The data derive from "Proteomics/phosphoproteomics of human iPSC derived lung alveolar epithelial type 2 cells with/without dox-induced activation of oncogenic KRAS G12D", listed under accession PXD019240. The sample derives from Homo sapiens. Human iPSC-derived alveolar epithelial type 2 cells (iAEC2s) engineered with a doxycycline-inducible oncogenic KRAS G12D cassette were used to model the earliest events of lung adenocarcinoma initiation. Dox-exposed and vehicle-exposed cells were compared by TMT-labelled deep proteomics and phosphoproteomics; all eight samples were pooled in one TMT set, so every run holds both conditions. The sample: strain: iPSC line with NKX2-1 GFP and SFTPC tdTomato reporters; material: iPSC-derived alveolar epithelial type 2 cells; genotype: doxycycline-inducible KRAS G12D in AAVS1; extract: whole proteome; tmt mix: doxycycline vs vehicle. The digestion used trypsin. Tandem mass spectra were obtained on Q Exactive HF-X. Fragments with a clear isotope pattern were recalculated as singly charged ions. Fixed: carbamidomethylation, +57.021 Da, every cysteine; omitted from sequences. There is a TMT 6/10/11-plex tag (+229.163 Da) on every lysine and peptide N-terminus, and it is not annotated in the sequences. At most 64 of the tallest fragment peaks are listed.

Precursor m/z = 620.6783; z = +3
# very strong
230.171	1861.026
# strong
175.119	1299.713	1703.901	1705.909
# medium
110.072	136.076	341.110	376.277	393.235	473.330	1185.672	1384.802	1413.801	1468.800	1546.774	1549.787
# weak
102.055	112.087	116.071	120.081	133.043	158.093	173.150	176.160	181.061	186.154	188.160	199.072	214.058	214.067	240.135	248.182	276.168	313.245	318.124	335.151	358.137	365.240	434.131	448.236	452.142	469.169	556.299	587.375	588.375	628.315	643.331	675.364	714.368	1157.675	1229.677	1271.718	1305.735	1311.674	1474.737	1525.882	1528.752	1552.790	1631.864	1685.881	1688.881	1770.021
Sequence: YYSANKNIICR
How sure: high
Mods: only the fixed ones
Chemical formula: C77[13C]8H136N20[15N]2O22S
Theoretical neutral mass: 1859.0129 Da
Precursor error: +0.1 ppm
Bond coverage: 9 of 10
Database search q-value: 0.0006
Source protein: Zinc finger CCHC domain-containing protein 7 (ZCCHC7, Q8N3Z6)
Residues: 234-244
Neutral mass: 1859.013 Da
Residues the ladder does not order: N5-K6
Marked peaks: y1 = 175.119, y2 = 335.151, y3 = 448.236, y5 = 675.364, b1 = 393.235, b2 = 556.299, b3 = 643.331, b4 = 714.368, b6 = 1185.672, b7 = 1299.713, b9 = 1525.882, y1-17 = 158.093, y2-17 = 318.124, a1 = 365.240, a6 = 1157.675, a7 = 1271.718, imm. R-17 = 112.087, imm. C(cam) = 133.043, imm. Y = 136.076, intact tag = 230.171